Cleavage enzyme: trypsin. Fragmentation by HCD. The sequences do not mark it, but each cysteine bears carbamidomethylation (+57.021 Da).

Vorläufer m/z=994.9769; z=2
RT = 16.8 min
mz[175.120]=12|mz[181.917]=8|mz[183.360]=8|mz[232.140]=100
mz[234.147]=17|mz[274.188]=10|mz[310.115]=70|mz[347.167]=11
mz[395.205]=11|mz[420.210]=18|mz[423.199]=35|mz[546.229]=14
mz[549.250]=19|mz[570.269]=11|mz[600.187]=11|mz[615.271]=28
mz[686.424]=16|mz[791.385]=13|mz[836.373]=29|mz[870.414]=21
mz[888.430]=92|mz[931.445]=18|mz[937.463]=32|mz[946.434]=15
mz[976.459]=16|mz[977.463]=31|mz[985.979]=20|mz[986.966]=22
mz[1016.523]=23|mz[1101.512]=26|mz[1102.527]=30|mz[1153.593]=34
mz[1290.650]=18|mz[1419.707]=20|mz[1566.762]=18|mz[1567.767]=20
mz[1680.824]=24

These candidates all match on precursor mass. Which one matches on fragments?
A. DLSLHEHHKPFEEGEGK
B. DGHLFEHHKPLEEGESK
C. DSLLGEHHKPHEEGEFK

Candidate B.

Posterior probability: 0.99
Fragment matches:
- y2+ +SK, 234.147
- y4+ +GE, 420.210
- y5+ +E, 549.250
- y7+ +LE, 791.385
- y8+ +P, 888.430
- y9+ +K, 1016.523
- y10+ +H, 1153.593
- y11+ +H, 1290.650
- y12+ +E, 1419.707
- y13+ +F, 1566.762
- y16++ +GHL, 937.463
- b3+ +DGH, 310.115
- b4+ +L, 423.199
- b5+ +F, 570.269
- b7+ +EH, 836.373
- b9+ +HK, 1101.512
- y8-H2O+, 870.414
- a4+, 395.205
- precursor-H2O++, 985.979
- y13+ iso1, 1567.767